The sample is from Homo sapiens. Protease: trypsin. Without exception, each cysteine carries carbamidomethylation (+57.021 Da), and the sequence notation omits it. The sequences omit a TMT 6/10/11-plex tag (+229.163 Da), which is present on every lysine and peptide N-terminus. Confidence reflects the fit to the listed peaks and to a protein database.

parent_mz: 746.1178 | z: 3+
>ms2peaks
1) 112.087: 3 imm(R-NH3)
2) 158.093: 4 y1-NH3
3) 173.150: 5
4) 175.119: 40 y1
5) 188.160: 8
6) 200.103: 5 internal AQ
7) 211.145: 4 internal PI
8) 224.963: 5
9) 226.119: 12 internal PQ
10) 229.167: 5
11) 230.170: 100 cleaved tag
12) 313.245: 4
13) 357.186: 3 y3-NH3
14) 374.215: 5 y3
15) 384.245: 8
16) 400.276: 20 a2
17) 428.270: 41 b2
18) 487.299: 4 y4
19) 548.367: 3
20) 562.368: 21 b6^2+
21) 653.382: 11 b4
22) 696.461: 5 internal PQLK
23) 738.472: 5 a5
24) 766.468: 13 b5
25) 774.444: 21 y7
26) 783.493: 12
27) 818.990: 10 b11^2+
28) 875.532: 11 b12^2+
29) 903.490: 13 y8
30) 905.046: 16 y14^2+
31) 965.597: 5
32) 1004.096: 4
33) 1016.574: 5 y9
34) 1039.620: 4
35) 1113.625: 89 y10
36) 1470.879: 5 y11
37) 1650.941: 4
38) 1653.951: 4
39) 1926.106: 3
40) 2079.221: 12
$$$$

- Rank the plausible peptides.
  {"PTPQLKPIESSILAQR": 0.99}